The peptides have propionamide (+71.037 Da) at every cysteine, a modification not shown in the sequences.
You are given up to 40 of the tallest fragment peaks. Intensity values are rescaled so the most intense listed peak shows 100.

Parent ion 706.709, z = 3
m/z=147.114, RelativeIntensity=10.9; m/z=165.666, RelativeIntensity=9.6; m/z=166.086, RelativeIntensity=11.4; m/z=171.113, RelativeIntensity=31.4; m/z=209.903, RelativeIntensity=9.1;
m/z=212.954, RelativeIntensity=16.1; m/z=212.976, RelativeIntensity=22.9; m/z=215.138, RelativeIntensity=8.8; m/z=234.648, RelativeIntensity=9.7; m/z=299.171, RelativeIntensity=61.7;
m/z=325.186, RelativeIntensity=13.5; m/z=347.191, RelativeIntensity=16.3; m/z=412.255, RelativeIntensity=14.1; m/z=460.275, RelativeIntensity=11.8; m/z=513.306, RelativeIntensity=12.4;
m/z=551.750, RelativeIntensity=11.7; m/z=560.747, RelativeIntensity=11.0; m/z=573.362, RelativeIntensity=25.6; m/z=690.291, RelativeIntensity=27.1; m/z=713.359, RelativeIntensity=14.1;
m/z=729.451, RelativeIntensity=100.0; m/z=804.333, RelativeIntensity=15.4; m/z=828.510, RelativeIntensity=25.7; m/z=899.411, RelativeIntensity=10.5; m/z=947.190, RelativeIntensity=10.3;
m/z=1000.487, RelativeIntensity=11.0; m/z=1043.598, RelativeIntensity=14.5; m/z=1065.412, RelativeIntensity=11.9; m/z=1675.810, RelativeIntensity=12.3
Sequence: AVQLTQAM[Oxidation]DTNTVGVLLAEK
Certainty: secure, 99%
Not ruled out: none found
Modified residues: oxidation on M8 | Theoretical neutral mass: 2117.1038 Da | Explained intensity: 59% | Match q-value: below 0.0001 | Protein: Protein transport protein Sec31A (SEC31A, A0AAA9SZZ0) | Species: Bos taurus | Measured neutral mass: 2117.105 Da | Residues the ladder does not order: A1-V2, Q6-T10, N11-T12, G14-V15, A18-E19
Assigned peaks:
m/z=147.114, RelativeIntensity=10.9, ann=y1; m/z=165.666, RelativeIntensity=9.6, ann=unknown; m/z=166.086, RelativeIntensity=11.4, ann=unknown; m/z=171.113, RelativeIntensity=31.4, ann=b2; m/z=209.903, RelativeIntensity=9.1, ann=unknown;
m/z=212.954, RelativeIntensity=16.1, ann=unknown; m/z=212.976, RelativeIntensity=22.9, ann=unknown; m/z=215.138, RelativeIntensity=8.8, ann=int. LT; m/z=234.648, RelativeIntensity=9.7, ann=unknown; m/z=299.171, RelativeIntensity=61.7, ann=b3;
m/z=325.186, RelativeIntensity=13.5, ann=unknown; m/z=347.191, RelativeIntensity=16.3, ann=y3; m/z=412.255, RelativeIntensity=14.1, ann=b4; m/z=460.275, RelativeIntensity=11.8, ann=y4; m/z=513.306, RelativeIntensity=12.4, ann=b5;
m/z=551.750, RelativeIntensity=11.7, ann=unknown; m/z=560.747, RelativeIntensity=11.0, ann=unknown; m/z=573.362, RelativeIntensity=25.6, ann=y5; m/z=690.291, RelativeIntensity=27.1, ann=unknown; m/z=713.359, RelativeIntensity=14.1, ann=unknown;
m/z=729.451, RelativeIntensity=100.0, ann=y7; m/z=804.333, RelativeIntensity=15.4, ann=unknown; m/z=828.510, RelativeIntensity=25.7, ann=y8; m/z=899.411, RelativeIntensity=10.5, ann=unknown; m/z=947.190, RelativeIntensity=10.3, ann=unknown;
m/z=1000.487, RelativeIntensity=11.0, ann=unknown; m/z=1043.598, RelativeIntensity=14.5, ann=y10; m/z=1065.412, RelativeIntensity=11.9, ann=unknown; m/z=1675.810, RelativeIntensity=12.3, ann=unknown

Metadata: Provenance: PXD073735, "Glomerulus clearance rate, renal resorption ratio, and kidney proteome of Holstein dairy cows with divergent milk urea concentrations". Sample origin: Bos taurus. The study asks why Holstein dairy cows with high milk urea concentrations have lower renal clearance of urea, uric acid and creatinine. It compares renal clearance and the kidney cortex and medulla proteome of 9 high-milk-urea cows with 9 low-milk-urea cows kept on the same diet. Conditions of this sample: strain: German Holstein; material: kidney cortex and medulla; medium: total mixed ration, 15% crude protein. The protease used was trypsin. These spectra were measured on Q Exactive HF.